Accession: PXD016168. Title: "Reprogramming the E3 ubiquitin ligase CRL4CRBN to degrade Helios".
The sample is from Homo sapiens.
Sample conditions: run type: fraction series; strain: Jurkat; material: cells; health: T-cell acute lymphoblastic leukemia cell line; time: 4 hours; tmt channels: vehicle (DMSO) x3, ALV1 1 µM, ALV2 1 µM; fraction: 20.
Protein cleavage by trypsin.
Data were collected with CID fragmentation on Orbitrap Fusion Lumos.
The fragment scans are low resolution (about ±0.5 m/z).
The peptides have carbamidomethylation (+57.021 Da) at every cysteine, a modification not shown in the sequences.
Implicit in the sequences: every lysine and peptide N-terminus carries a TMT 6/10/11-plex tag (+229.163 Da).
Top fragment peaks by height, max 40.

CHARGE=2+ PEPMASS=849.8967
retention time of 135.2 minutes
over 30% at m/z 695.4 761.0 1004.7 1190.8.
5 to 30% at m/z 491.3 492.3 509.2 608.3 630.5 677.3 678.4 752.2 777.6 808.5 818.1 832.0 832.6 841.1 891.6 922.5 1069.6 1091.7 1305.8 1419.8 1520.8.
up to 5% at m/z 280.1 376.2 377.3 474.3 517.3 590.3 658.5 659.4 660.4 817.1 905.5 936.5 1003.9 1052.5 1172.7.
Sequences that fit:
  EDGVFNISVDNTC [near certain, 99%]
Modified residues: only the fixed ones | Chemical formula: C68[13C]4H112N17[15N]O27S | Theoretical neutral mass: 1697.7770 Da | Precursor error: +1.1 ppm | Explained intensity: 77% | Species: Homo sapiens | Neutral mass: 1697.779 Da | Order not fixed by the main ion series: E1-D2, G3-V4
Peak identities: 280.1: y2, 376.2: y3-H2O, 474.3: b2, 491.3: y4-H2O, 509.2: y4, 590.3: y5-H2O, 608.3: y5, 630.5: b4, 677.3: y6-H2O, 695.4: y6, 777.6: b5, 808.5: y7, 841.1: precursor-H2O^2+, 891.6: b6, 905.5: y8-NH3, 922.5: y8, 1004.7: b7, 1052.5: y9-NH3, 1069.6: y9, 1091.7: b8, 1172.7: b9-H2O, 1190.8: b9, 1305.8: b10, 1419.8: b11, 1520.8: b12